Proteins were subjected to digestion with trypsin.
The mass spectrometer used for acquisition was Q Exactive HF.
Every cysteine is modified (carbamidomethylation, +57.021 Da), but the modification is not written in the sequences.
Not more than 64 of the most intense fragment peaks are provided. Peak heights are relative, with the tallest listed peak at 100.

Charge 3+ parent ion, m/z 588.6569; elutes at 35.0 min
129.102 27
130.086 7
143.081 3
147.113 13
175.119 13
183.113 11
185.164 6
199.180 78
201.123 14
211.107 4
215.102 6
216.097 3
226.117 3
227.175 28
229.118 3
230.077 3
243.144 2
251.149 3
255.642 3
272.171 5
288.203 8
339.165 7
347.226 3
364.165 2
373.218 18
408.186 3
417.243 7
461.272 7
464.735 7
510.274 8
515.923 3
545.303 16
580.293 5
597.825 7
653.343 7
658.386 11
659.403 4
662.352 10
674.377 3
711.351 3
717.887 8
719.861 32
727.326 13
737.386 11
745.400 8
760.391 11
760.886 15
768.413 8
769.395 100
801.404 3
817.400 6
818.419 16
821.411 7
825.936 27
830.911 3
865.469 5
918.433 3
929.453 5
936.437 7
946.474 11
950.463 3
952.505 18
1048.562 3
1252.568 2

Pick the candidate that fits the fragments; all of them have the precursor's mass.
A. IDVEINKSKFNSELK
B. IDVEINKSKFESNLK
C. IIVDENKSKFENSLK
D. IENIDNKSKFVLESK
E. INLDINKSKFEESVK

Pick C, IIVDENKSKFENSLK. The counts of b and y ions that match are 8 for A, 9 for B, 12 for C, 2 for D and 2 for E.

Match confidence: very high
What each peak is: 129.102 y1-H2O; 130.086 y1-NH3; 147.113 y1; 183.113 int SL-H2O; 199.180 a2; 201.123 int SL; 215.102 int VD; 227.175 b2; 243.144 int NK; 347.226 y3; 461.272 y4; 597.825 y10^2+; 653.343 y11-H2O^2+; 662.352 y11^2+; 711.351 y12-NH3^2+; 719.861 y12^2+; 737.386 y6; 760.391 y13-H2O^2+; 760.886 y13-NH3^2+; 769.395 y13^2+; 825.936 y14^2+; 865.469 y7; 952.505 y8